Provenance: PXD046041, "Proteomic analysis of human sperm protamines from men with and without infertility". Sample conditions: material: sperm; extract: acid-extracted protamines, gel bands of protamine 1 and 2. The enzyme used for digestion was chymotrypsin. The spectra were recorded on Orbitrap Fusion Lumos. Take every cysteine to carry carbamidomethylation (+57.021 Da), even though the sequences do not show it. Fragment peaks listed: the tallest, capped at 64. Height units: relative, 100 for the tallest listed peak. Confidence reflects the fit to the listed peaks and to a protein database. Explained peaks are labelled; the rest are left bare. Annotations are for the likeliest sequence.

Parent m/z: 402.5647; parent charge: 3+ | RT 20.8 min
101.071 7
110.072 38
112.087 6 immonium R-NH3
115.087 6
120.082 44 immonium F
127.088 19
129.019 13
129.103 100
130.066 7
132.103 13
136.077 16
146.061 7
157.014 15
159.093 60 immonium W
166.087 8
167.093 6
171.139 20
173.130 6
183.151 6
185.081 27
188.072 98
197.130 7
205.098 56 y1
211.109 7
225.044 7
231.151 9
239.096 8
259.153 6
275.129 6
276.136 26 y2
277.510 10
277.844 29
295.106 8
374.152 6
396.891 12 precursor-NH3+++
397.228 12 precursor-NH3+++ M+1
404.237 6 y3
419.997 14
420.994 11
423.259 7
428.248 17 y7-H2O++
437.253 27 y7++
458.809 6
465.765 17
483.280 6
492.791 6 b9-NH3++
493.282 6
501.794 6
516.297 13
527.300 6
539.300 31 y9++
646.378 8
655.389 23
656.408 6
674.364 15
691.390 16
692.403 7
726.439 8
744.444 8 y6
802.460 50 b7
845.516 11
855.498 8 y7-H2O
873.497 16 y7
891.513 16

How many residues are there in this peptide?
Its length is 10 residues.

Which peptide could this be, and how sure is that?
KFGERALKAW - almost certain

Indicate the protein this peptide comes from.
Albumin (ALB, P02769, Bos taurus), residues 228 to 237.